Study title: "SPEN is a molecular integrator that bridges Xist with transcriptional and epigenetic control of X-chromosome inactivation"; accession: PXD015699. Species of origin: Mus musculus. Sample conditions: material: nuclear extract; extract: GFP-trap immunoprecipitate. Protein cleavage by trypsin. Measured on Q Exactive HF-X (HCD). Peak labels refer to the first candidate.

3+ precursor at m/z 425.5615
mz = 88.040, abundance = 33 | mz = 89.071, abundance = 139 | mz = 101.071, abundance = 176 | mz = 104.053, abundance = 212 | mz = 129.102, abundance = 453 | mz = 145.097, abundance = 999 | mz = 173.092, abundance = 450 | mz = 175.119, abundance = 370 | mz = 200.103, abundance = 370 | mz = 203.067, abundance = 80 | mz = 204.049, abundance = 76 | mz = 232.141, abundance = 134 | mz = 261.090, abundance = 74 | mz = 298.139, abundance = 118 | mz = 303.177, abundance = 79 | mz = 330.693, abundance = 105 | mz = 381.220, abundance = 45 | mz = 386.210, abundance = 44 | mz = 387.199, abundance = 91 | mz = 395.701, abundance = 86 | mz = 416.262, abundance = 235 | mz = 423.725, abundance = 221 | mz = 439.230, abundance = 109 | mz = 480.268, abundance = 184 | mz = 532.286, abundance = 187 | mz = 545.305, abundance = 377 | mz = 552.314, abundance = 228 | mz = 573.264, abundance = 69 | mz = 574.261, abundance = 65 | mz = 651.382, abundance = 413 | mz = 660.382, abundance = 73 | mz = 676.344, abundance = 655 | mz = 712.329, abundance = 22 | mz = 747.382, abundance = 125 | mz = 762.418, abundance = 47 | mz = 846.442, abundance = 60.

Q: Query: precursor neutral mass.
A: (m/z − 1.00728) × 3 = 1273.663 Da.

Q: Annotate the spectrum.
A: 175.119 (y1), 423.725 (y8++), 532.286 (y5), 480.268 (y9++), 101.071 (Imm-Q), 298.139 (b3-H2O), 330.693 (y6++), 203.067 (b2), 660.382 (y6), 846.442 (y8), 386.210 (y7-H2O++), 88.040 (a1)

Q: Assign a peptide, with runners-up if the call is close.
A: DSLLGEKGQTAR
Confidence in the match: 0.99
Probably co-isolated: TAMELQR (2+), giving 173.092 (b2), 303.177 (y2), 416.262 (y3), 545.305 (y4), 676.344 (y5), 747.382 (y6)